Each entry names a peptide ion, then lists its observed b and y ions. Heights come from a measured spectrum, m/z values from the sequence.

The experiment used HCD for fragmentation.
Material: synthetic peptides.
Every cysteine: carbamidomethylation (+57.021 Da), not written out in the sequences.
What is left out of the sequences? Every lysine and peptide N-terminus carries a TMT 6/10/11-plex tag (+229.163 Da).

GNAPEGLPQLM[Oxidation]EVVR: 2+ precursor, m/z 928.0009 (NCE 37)
```
175.119 = 4700 (y(1))
274.187 = 800 (y(2))
287.192 = 2300 (b(1))
401.235 = 7998 (b(2))
472.272 = 8101 (b(3))
494.268 = 100 (y(8) 2+)
502.298 = 1300 (y(4))
569.324 = 600 (b(4))
649.334 = 100 (y(5))
698.367 = 2900 (b(5))
755.389 = 5200 (b(6))
762.418 = 100 (y(6))
868.473 = 10000 (b(7))
890.476 = 100 (y(7))
965.525 = 200 (b(8))
987.529 = 700 (y(8))
1157.635 = 200 (y(10))
1206.668 = 700 (b(10))
1383.730 = 400 (y(12))
```

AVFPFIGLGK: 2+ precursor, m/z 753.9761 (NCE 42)
```
301.207 = 9902 (b(1))
376.276 = 1500 (y(1))
400.276 = 10000 (b(2))
433.297 = 3601 (y(2))
546.381 = 1200 (y(3))
547.344 = 5298 (b(3))
603.403 = 4399 (y(4))
644.397 = 400 (b(4))
716.487 = 1801 (y(5))
791.465 = 1400 (b(5))
863.555 = 800 (y(6))
904.549 = 400 (b(6))
960.608 = 3201 (y(7))
961.571 = 500 (b(7))
1074.655 = 100 (b(8))
1107.676 = 800 (y(8))
1206.745 = 200 (y(9))
```

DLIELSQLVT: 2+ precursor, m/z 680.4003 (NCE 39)
```
120.066 = 100 (y(1))
219.134 = 500 (y(2))
345.197 = 700 (b(1))
458.281 = 2300 (b(2))
571.365 = 3601 (b(3))
700.408 = 10000 (b(4))
813.492 = 2900 (b(5))
900.524 = 1700 (b(6))
1028.583 = 1300 (b(7))
```